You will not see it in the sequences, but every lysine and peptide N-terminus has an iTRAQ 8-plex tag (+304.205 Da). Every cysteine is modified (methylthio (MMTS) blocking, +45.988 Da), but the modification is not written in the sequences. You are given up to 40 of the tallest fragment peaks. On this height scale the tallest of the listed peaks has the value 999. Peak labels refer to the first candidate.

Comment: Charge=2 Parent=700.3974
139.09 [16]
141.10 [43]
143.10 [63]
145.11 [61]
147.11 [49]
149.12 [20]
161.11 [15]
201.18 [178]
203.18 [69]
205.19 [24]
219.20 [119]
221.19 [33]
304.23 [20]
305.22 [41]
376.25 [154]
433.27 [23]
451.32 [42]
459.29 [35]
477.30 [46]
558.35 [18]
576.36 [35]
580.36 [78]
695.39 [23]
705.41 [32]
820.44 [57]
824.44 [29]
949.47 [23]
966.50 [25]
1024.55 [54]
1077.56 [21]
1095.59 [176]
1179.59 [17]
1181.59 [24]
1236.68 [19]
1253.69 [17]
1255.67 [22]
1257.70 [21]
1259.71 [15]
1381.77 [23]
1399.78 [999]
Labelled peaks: 1399.78 (prec) | 376.25 (b1) | 580.36 (y2) | 820.44 (b5) | 1024.55 (y6) | 477.30 (b2) | 451.32 (y1) | 459.29 (b2-H2O) | 576.36 (b3) | 705.41 (b4) | 824.44 (y4) | 695.39 (y3) | 949.47 (b6) | 558.35 (b3-H2O)
Best hit: ATVEDEK 99%
PTMs: only the fixed ones
Calculated mass: 1398.7816 Da
Precursor error: -1.0 ppm
Explained intensity: 59%
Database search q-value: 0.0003
Residues whose order the peaks leave open: none

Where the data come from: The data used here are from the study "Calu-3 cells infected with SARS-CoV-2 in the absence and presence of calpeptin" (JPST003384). Biological source: Homo sapiens. Sample details: strain: Calu-3; material: cells. Protein digestion was performed with trypsin. Acquisition was done on TripleTOF 5600.